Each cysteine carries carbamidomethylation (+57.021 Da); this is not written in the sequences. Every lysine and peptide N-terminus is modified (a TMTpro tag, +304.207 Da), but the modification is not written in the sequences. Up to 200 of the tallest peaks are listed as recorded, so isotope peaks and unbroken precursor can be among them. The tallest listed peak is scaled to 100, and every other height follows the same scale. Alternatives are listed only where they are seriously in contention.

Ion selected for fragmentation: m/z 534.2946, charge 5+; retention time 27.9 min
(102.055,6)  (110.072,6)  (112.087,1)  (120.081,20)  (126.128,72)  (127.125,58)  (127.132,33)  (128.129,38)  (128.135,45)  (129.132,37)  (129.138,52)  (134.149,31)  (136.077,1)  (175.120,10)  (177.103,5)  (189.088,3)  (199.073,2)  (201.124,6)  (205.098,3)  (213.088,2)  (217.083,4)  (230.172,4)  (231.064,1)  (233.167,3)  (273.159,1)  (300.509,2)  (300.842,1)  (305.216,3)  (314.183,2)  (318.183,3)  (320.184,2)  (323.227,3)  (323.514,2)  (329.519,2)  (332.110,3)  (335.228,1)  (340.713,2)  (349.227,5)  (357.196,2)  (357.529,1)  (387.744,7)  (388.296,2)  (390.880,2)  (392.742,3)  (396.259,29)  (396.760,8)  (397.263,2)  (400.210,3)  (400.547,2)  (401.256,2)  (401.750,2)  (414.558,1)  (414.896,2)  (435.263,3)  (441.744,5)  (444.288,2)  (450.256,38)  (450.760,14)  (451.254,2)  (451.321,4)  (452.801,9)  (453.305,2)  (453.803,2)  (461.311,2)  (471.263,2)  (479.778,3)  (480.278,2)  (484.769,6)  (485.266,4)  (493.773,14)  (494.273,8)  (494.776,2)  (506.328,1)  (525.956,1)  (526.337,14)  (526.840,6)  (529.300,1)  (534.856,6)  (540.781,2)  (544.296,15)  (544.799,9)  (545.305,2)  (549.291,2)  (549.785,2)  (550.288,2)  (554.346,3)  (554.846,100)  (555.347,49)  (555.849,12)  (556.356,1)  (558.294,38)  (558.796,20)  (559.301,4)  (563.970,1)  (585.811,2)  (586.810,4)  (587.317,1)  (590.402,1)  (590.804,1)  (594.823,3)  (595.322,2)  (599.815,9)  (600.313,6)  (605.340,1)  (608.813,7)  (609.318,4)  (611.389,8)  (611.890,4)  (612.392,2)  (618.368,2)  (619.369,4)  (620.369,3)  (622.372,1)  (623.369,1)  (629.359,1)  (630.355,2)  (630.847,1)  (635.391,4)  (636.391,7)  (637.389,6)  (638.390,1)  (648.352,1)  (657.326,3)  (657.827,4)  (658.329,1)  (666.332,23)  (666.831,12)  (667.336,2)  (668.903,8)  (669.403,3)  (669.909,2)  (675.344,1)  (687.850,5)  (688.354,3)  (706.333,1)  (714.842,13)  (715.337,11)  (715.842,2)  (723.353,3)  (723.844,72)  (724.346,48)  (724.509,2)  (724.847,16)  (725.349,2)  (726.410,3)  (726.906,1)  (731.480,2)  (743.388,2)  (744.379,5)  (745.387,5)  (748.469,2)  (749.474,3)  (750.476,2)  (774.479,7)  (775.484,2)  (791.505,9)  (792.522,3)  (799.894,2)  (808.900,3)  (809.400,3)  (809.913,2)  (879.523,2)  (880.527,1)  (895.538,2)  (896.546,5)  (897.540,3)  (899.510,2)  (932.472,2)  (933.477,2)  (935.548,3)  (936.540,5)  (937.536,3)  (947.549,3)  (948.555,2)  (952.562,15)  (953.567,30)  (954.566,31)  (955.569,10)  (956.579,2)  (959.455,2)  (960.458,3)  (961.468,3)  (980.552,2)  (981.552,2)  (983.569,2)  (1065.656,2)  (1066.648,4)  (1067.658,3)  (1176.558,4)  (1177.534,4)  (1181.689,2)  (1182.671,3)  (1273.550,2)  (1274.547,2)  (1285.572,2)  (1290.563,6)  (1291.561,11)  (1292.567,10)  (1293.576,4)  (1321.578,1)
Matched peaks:
E immonium 102.055
H immonium 110.072
R-NH3 immonium 112.087
F immonium 120.081
tag reporter 126.128
tag reporter 127.125
tag reporter 127.132
tag reporter 128.129
tag reporter 128.135
tag reporter 129.132
tag reporter 129.138
tag reporter 134.149
y1+ 175.120
int. GF-CO 177.103
int. SE-CO 189.088
int. SE-H2O 199.073
int. GF 205.098
int. SE 217.083
int. DD 231.064
b5+++ 300.509
b5+++ iso1 300.842
whole tag 305.216
int. IGF 318.183
b6+++ 329.519
int. DSE 332.110
b3-NH3++ 340.713
b3++ 349.227
y4-NH3++ 387.744
b4++ 392.742
y4++ 396.259
y4++ iso1 396.760
y4++ iso2 397.263
b5-NH3++ 441.744
y5-NH3++ 444.288
b5++ 450.256
b5++ iso1 450.760
y5++ 452.801
y5++ iso1 453.305
y5++ iso2 453.803
b6-H2O++ 484.769
b6-H2O++ iso1 485.266
b6++ 493.773
b6++ iso1 494.273
b6++ iso2 494.776
y6++ 526.337
y6++ iso1 526.840
b7-H2O++ 549.291
b7-NH3++ 549.785
b7-NH3++ iso1 550.288
y7++ 554.846
y7++ iso1 555.347
y7++ iso2 555.849
b7++ 558.294
b7++ iso1 558.796
b7++ iso2 559.301
y2-NH3+ 590.402
b8-H2O++ 599.815
b8-H2O++ iso1 600.313
b8++ 608.813
b8++ iso1 609.318
y8++ 611.389
y8++ iso1 611.890
y8++ iso2 612.392
b9-H2O++ 657.326
b9-NH3++ 657.827
b9-NH3++ iso1 658.329
b9++ 666.332
b9++ iso1 666.831
b9++ iso2 667.336
y9++ 668.903
y9++ iso1 669.403
y9++ iso2 669.909
b10-H2O++ 714.842
b10++ 723.844
b10++ iso1 724.346
b10++ iso2 724.847
b10++ iso3 725.349
y10++ 726.410
y10++ iso1 726.906
y4-NH3+ 774.479
y4-NH3+ iso1 775.484
y4+ 791.505
b12-H2O++ 799.894
b12++ 808.900
b12++ iso1 809.400
b5+ 899.510
Putative IDs:
1) RVHSDSETDDIGFIPSKR - 99%
Modifications: only the fixed ones
Calculated monoisotopic mass: 2666.4273 Da
Precursor error: +3.5 ppm
Backbone bonds with an ion: 13 of 17
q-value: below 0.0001
Source protein: Disks large homolog 4 (Dlg4, Q62108)
Position in protein: 475-492
Organism: Mus musculus
Measured neutral mass: 2666.437 Da

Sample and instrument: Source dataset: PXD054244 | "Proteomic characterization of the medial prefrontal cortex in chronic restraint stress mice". Origin (species): Mus musculus. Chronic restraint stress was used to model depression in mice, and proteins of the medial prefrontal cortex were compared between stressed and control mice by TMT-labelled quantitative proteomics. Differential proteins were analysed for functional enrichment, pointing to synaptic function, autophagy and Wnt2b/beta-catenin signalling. Proteins were subjected to digestion with trypsin. Measurements were performed with Orbitrap Fusion Lumos as the instrument.